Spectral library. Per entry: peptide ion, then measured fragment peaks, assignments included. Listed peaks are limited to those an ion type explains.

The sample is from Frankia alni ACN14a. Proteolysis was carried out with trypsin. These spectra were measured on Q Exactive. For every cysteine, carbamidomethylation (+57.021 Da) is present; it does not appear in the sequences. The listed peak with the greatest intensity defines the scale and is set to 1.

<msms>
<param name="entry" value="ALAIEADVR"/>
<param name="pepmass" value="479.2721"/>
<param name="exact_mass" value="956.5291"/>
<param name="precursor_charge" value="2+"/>
<peak_mz>72.082 86.097 157.134 158.093 175.119 185.129 215.139 243.135 256.165 274.187 314.171 389.214 460.251 571.284 589.294 702.378 773.415</peak_mz>
<i>0.15 0.50 1.00 0.02 0.13 0.61 0.02 0.03 0.27 0.66 0.02 0.04 0.11 0.03 0.36 0.21 0.37</i>
<assignment>"immonium V" "immonium L/I" "a2" "y1-NH3" "y1" "b2" "internal-IE-CO" "internal-IE" "b3" "y2" "internal-AIE" "y3" "y4" "y5-H2O" "y5" "y6" "y7"</assignment>
</msms>
Assignment confidence: 99%

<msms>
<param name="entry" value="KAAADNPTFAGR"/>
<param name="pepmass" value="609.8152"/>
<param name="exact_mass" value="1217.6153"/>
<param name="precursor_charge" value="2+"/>
<peak_mz>101.108 112.087 158.093 175.119 182.129 183.112 200.139 253.166 254.150 271.176 303.178 314.219 342.214 439.231 450.247 457.239 551.293 554.261 571.287 601.305 648.347 762.390 877.418 948.455 1019.491 1090.527</peak_mz>
<i>0.17 0.07 0.08 0.33 0.14 0.13 0.17 0.12 0.10 0.17 0.10 0.08 0.15 0.08 0.10 0.24 0.09 0.10 0.08 0.19 0.89 0.83 0.48 0.43 1.00 0.73</i>
<assignment>"a1" "immonium R-NH3" "y1-NH3" "y1" "b2-H2O" "b2-NH3" "b2" "b3-H2O" "b3-NH3" "b3" "y3" "a4" "b4" "b5-H2O" "y4" "b5" "y5" "b6-NH3" "b6" "precursor-NH3^2" "y6" "y7" "y8" "y9" "y10" "y11"</assignment>
</msms>
Assignment confidence: 99%

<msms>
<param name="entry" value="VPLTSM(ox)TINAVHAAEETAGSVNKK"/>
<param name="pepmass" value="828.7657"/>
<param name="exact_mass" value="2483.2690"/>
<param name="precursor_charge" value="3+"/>
<peak_mz>183.149 197.128 211.143 310.210 312.189 389.248 632.371 640.836 671.350 676.347 703.406 795.742 804.442 813.411 822.746 823.091 869.953 933.483 1005.507 1037.517 1044.530 1056.030 1062.551 1079.535 1088.038 1105.532 1112.578 1133.577 1135.558 1143.590 1144.595 1204.606 1341.680</peak_mz>
<i>0.62 0.71 0.40 0.15 0.25 0.12 0.25 0.44 0.57 0.13 0.12 1.00 0.34 0.27 0.26 0.15 0.13 0.34 0.28 0.51 0.35 0.32 0.48 0.28 0.79 0.14 0.25 0.78 0.26 0.25 0.46 0.65 0.56</i>
<assignment>"internal-PL-CO" "b2" "internal-PL" "b3" "internal-PLT" "y3" "y6" "b12^2" "y13^2" "b13^2" "y7" "y23^3" "y8" "y16^2" "precursor-H2O^3" "precursor-NH3^3" "y17^2" "y9" "y20-CH4SO^2" "y20^2" "b10" "y21-CH4SO^2" "y10" "y21-NH3^2" "y21^2" "b22^2" "y22-CH4SO^2" "y11" "y22-H2O^2" "b11" "y22^2" "y12" "y13"</assignment>
</msms>
Assignment confidence: 99%

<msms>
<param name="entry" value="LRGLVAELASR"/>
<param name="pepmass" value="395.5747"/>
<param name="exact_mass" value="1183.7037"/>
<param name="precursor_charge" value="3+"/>
<peak_mz>84.045 86.097 102.055 112.087 143.117 157.134 158.092 171.112 173.092 175.119 185.129 201.087 223.639 245.124 253.165 262.151 270.190 315.177 316.162 333.188 412.303 429.759 440.298 446.272 539.367 557.303 575.314 582.408 610.405 646.350 711.451 739.446</peak_mz>
<i>0.19 0.98 0.29 0.06 0.05 0.09 0.11 0.06 0.13 0.58 0.03 0.16 0.07 0.12 0.06 0.31 0.03 0.07 0.06 1.00 0.18 0.13 0.43 0.80 0.43 0.19 0.34 0.14 0.36 0.21 0.17 0.49</i>
<assignment>"immonium E-H2O" "immonium L/I" "immonium E" "immonium R-NH3" "internal-GL-CO" "internal-LA-CO" "y1-NH3" "internal-GL" "internal-AE-CO" "y1" "internal-LA" "internal-AE" "y4^2" "y2-NH3" "b2-NH3" "y2" "b2" "y3-H2O" "y3-NH3" "y3" "a4" "y8^2" "b4" "y4" "b5" "y5-H2O" "y5" "a6" "b6" "y6" "a7" "b7"</assignment>
</msms>
Assignment confidence: 99%

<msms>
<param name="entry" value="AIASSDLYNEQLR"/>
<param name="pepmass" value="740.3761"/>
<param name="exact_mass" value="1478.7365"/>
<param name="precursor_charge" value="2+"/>
<peak_mz>131.081 157.134 159.076 175.071 175.119 185.129 256.166 272.088 272.160 288.203 290.097 298.141 316.151 325.188 343.197 361.135 403.184 416.261 527.244 642.323 659.347 805.387 822.411 918.466 935.496 1050.522 1119.545 1137.553 1206.585 1224.586 1277.624 1295.624</peak_mz>
<i>0.04 1.00 0.11 0.01 0.15 0.83 0.20 0.03 0.02 0.07 0.07 0.01 0.02 0.03 0.04 0.08 0.02 0.11 0.03 0.02 0.33 0.03 0.56 0.02 0.36 0.28 0.01 0.34 0.03 0.47 0.04 0.60</i>
<assignment>"internal-AS-CO" "a2" "internal-AS" "internal-SS" "y1" "b2" "b3" "internal-SSD-H2O" "internal-IAS" "y2" "internal-SSD" "internal-SDL-H2O" "internal-SDL" "b4-H2O" "b4" "internal-ASSD" "internal-SSDL" "y3" "b6-H2O" "y5-NH3" "y5" "y6-NH3" "y6" "y7-NH3" "y7" "y8" "y9-H2O" "y9" "y10-H2O" "y10" "y11-H2O" "y11"</assignment>
</msms>
Assignment confidence: 99%

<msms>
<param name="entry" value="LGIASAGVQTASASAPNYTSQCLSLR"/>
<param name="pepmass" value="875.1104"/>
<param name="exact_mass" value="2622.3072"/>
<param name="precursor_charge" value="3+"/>
<peak_mz>184.108 212.103 284.197 288.203 355.234 375.166 375.235 424.256 488.317 495.295 513.306 648.350 651.387 660.825 661.317 669.398 669.827 776.408 797.456 863.441 880.493 898.497 951.533 964.488 969.542 1038.561 1127.556 1196.627 1241.595 1267.661 1320.640 1321.623 1338.649 1409.686 1496.722</peak_mz>
<i>0.04 0.35 0.09 0.05 0.07 0.09 0.17 0.06 0.09 0.04 0.04 0.16 0.04 0.05 0.10 0.08 0.34 0.12 0.07 0.40 0.05 0.05 0.05 0.47 0.06 0.07 0.29 0.07 0.17 0.04 0.05 0.14 1.00 0.07 0.08</i>
<assignment>"internal-PN-CO" "internal-PN" "b3" "y2" "b4" "internal-PNY" "y3" "b5-H2O" "y4" "b6-H2O" "b6" "y5" "b8-H2O" "y11-H2O^2" "y11-NH3^2" "b8" "y11^2" "y6" "b9" "y7" "b10-H2O" "b10" "b11-H2O" "y8" "b11" "b12-H2O" "y9" "b14-H2O" "y10" "b15-H2O" "y11-H2O" "y11-NH3" "y11" "y12" "y13"</assignment>
</msms>
Assignment confidence: 99%